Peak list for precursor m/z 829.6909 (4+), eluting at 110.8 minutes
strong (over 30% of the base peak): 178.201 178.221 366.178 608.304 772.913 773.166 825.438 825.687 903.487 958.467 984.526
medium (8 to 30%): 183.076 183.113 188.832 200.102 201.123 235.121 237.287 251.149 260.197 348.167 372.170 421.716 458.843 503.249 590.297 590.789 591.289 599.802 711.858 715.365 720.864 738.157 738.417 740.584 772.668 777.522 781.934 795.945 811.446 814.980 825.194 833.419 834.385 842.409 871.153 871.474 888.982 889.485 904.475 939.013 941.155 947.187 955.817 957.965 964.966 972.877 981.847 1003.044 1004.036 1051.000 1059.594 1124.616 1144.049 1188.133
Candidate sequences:
* EVHLEPHVQEIEVSKMFSEPARADIALLK, probability 90%
Calculated monoisotopic mass: 3314.7333 Da; Precursor mass error: +0.4 ppm; Cleavages seen: 10 of 28; Protein match: Plasminogen (PLG, P12545); Residues: 642-670; Protein's organism: Macaca mulatta; Measured neutral mass: 3314.734 Da; Residues the ladder does not order: E1-V2, L4-E5, P6-H7, Q9-E10, S14-L27, L28-K29
What each peak is:
260.197 → y2+ +LK
888.982 → y16++
1003.044 → y18++ +EV
1059.594 → y19++ +I
1188.133 → y21++ +QE
825.438 → y22+++ +V
903.487 → y24+++ +PH
772.668 → y27++++ +HLE
366.178 → b3+ +EVH
608.304 → b5+ +LE
842.409 → b7+ +PH
421.716 → b7++
599.802 → b10++ +VQE
720.864 → b12++ +IE
772.913 → y14-NH3++
348.167 → b3-H2O+
590.297 → b5-H2O+
590.789 → b10-H2O++
591.289 → b10-NH3++
711.858 → b12-H2O++
201.123 → a2+
825.194 → parent-H2O++++
889.485 → y16++ isotope

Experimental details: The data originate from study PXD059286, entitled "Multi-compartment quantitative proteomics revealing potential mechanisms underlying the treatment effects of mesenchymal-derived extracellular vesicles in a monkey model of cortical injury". The material is from Macaca mulatta. Conditions of this sample: material: depleted plasma; health: cortical injury of primary motor cortex; time: 14 days after injury (before second infusion). The protein sample was treated with trypsin for digestion. Mass spectrometer: Orbitrap Fusion Lumos. Fragmentation method: HCD.